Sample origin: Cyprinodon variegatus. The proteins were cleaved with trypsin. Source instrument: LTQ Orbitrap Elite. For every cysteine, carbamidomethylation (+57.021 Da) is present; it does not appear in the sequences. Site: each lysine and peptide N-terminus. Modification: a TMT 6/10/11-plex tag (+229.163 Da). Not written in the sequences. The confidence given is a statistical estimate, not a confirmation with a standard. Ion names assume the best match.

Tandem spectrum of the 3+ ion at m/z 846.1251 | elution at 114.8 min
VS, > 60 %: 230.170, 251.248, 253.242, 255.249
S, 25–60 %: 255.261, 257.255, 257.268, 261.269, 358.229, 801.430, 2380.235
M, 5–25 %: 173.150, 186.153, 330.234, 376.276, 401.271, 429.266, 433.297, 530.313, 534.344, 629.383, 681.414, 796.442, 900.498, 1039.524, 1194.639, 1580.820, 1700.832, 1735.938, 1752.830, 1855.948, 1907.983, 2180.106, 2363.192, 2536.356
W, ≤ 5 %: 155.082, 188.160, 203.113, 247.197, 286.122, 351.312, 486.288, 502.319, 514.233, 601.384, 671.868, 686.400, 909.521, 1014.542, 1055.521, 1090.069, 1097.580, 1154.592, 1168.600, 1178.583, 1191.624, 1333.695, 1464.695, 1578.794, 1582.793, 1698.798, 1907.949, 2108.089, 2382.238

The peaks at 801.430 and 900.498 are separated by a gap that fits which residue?
The spacing of 99.068 matches valine (V), whose residue mass is 99.068.

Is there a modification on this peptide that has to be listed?
No, there is none to report.

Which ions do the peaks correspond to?
230.170,intact tag
286.122,int(PGM)
330.234,a1
358.229,b1
376.276,y1
401.271,a2
429.266,b2
433.297,y2
502.319,a3
514.233,int(PGMLD)
530.313,b3
534.344,y3
601.384,a4
629.383,b4
671.868,b11²⁺
681.414,y4
686.400,b5
796.442,y5
801.430,b6
900.498,b7
909.521,y6
1014.542,b8
1090.069,y19²⁺
1097.580,y8
1194.639,y9
1735.938,y14
1855.948,b16
1907.983,y16
2108.089,y18
2536.356,precursor

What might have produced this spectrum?
1) QATVGDVNTARPGMLDFTGK: 99%

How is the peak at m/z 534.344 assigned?
For m/z 534.344, the assignment is y3: the last 3 residues (TGK), charge 1+.